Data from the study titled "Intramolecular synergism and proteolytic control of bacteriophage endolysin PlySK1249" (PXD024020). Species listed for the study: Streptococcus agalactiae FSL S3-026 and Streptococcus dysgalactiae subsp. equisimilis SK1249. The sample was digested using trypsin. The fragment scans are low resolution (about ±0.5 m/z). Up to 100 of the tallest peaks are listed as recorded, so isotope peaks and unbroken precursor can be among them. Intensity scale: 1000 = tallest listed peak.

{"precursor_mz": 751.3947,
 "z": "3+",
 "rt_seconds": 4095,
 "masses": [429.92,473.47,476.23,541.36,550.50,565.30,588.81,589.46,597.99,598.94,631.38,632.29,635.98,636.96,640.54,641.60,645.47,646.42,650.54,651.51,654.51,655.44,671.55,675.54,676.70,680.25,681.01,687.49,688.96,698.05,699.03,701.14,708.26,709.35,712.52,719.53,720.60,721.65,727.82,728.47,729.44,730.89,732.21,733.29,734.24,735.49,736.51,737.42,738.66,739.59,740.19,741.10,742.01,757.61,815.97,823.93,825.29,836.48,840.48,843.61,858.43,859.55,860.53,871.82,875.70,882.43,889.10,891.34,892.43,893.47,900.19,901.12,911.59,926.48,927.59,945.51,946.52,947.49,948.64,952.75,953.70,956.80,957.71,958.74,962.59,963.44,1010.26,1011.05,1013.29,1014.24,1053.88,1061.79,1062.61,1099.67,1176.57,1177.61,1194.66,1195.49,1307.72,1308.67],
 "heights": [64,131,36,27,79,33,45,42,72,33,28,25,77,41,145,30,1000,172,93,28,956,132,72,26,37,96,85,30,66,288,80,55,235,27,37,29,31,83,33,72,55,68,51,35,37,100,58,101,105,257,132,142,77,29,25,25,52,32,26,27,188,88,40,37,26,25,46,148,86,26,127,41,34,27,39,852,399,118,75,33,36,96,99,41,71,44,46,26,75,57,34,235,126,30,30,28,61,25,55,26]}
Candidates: {"KPILGLDVWEHAYYLN[+0.9840]YR as its M+1 isotope": "55%", "KPILGLDVWEHAYYLNYR as its M+2 isotope": "35%"}
The 1 Da shift has two readings: isotope or deamidation.
Observed mass: 2251.162 Da (M+1 peak)
Assignments, taking the likeliest candidate: 680.25 is b12++ | 708.26 is y10++ | 737.42 is b7 | 836.48 is b8 | 900.19 is b15++ | 945.51 is y7-H2O | 946.52 is y7-H2O isotope | 957.71 is b16++